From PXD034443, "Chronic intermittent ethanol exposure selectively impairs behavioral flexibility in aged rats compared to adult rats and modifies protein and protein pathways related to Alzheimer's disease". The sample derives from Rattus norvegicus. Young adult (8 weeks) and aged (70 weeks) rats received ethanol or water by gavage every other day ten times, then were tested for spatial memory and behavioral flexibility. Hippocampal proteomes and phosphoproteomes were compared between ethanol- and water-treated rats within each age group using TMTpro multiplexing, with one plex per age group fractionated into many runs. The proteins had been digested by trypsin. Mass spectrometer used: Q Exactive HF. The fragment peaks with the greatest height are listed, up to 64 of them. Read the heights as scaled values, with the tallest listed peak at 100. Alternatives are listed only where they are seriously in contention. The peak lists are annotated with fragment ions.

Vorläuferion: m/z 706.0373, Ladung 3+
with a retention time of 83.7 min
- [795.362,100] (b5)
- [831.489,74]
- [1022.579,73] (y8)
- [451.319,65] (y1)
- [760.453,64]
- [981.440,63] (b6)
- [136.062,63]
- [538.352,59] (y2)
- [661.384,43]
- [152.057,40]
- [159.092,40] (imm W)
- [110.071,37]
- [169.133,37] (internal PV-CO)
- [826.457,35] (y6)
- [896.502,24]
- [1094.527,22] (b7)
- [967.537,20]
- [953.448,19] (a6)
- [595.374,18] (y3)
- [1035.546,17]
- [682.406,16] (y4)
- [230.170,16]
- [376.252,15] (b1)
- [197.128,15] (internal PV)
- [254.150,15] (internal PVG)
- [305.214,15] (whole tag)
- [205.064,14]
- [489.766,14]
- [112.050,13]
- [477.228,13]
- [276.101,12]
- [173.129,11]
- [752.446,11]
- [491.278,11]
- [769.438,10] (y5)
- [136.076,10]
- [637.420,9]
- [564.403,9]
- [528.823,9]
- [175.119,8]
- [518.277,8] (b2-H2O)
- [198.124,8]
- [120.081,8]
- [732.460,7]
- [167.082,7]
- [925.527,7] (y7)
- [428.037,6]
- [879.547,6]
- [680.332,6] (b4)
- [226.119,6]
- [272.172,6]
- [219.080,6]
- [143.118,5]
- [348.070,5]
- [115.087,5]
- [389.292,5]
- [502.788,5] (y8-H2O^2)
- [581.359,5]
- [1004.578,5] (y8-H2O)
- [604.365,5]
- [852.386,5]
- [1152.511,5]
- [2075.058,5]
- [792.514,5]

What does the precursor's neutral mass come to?
2115.090 Da, the result of (m/z minus 1.00728) times 3.

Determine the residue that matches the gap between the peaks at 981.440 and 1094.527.
The gap comes to 113.087. The residue that fits is leucine or isoleucine (L/I), residue mass 113.084.

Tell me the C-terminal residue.
That is lysine (K).

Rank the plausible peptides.
[+304.2071]-AC[+57.0215]GSDWIPVGSSGSK[+304.2071] (0.99)

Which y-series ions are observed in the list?
y1, y2, y3, y4, y5, y6, y7 and y8.

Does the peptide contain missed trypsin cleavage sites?
No, none.